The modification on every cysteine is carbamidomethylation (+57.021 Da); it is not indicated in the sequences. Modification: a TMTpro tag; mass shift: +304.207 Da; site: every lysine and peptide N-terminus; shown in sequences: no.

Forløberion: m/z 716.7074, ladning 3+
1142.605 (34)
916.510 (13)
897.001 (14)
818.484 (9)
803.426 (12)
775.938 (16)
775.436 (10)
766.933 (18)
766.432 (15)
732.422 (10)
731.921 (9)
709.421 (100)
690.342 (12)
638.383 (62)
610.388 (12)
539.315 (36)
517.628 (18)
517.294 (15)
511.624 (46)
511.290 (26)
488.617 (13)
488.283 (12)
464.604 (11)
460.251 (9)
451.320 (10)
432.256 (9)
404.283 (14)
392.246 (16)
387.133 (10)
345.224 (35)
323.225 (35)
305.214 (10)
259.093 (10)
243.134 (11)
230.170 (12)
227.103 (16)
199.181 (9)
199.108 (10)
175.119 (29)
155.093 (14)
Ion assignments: 175.119: y1, 345.224: y3, 460.251: y4, 690.342: y6, 803.426: y7, 916.510: y8, 1142.605: y10, 392.246: b1, 539.315: b2, 638.383: b3, 709.421: b4, 610.388: a3, 199.108: internal PE-CO, 227.103: internal PE, 243.134: internal EL, 387.133: internal CPE, 305.214: whole tag
Ranked matches:
1. SFVAHCPELLTEDAVR: high, 99%
Modified residues: only the fixed ones
Calculated mass: 2147.1006 Da
Error: -0.1 ppm
Bond coverage: 11 of 15
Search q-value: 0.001
Order not fixed by the main ion series: H5-C6, P7-E8, T11-E12, A14-V15

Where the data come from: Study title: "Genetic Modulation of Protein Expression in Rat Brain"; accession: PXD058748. Taxon: Rattus norvegicus. Proteins were subjected to digestion with trypsin. Fragmentation: HCD; instrument: Orbitrap Fusion.